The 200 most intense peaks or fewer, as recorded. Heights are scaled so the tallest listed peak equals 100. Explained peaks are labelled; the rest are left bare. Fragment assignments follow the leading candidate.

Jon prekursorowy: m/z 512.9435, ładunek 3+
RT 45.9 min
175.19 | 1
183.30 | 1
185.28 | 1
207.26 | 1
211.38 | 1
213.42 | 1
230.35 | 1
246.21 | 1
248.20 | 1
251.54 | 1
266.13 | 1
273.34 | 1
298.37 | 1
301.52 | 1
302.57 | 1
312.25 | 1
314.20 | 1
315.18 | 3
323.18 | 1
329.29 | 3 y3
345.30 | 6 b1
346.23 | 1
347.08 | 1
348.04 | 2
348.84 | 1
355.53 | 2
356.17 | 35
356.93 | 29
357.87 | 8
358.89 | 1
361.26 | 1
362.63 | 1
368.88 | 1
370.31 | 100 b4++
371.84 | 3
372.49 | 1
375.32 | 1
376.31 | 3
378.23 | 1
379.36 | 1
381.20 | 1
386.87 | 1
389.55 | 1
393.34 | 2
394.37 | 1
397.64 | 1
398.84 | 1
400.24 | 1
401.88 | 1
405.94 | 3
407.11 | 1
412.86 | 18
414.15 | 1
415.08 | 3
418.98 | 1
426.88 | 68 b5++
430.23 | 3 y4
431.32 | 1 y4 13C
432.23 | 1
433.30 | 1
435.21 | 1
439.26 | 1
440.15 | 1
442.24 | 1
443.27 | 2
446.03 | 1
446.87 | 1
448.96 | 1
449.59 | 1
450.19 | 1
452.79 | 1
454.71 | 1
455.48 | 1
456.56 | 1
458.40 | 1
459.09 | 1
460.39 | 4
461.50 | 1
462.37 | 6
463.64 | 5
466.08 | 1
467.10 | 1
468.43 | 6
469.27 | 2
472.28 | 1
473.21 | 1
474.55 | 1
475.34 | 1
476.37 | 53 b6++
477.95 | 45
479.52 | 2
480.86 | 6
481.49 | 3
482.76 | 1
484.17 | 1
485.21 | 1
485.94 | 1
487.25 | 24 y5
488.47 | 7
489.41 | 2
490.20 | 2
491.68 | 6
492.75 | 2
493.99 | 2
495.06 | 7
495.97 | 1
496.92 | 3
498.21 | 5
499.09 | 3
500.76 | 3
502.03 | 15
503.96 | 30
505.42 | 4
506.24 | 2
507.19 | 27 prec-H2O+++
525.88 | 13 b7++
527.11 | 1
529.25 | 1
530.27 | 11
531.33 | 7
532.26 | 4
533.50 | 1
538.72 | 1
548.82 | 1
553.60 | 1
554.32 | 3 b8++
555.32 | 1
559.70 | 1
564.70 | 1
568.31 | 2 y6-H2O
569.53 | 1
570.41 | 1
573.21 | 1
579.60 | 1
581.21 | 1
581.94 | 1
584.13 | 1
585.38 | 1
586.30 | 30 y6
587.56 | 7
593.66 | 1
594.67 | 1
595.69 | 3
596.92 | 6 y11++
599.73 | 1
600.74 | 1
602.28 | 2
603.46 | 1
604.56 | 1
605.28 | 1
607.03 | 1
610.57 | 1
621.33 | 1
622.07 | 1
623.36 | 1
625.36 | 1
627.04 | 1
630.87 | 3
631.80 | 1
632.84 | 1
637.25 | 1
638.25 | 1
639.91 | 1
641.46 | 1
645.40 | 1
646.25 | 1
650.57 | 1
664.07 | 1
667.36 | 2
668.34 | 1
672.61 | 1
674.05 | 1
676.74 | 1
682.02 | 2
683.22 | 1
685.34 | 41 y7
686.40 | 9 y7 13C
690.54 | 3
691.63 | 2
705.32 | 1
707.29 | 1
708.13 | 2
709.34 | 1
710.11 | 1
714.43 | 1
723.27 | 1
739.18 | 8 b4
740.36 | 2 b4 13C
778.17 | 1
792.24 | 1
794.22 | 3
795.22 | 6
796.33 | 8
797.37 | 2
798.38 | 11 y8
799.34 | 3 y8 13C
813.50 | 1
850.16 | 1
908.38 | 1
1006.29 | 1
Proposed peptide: [TMT6plex]-N[Deamidated]C[Carbamidomethyl]PHIVVGTPGR (almost certain, 99%)
Mods: a TMT 6/10/11-plex tag on the N-terminus, deamidation on N1 and carbamidomethylation on C2
Molecular formula: C63[13C]4H110N19[15N]O19S
Calculated mass: 1535.8081 Da
Mass error: +0.3 ppm
Bond coverage: 7 of 11
Protein match: Spliceosome RNA helicase DDX39B (DDX39B, Q13838)
Protein positions: 164-175
Protein's organism: Homo sapiens
Observed mass: 1535.809 Da
Residues whose order the peaks leave open: C2-H4, P10-R12

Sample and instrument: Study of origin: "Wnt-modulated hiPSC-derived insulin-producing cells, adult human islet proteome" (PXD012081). Organism: Homo sapiens. Experimental condition: run type: fraction series; material: hiPSC-derived pancreatic endocrine cells and adult pancreatic islets (mixed in TMT pool); extract: basic pH reversed-phase peptide fraction. Proteins were subjected to digestion with trypsin. Instrument: Orbitrap Fusion, CID. Fragments were measured at unit resolution, so match them within 0.5 m/z.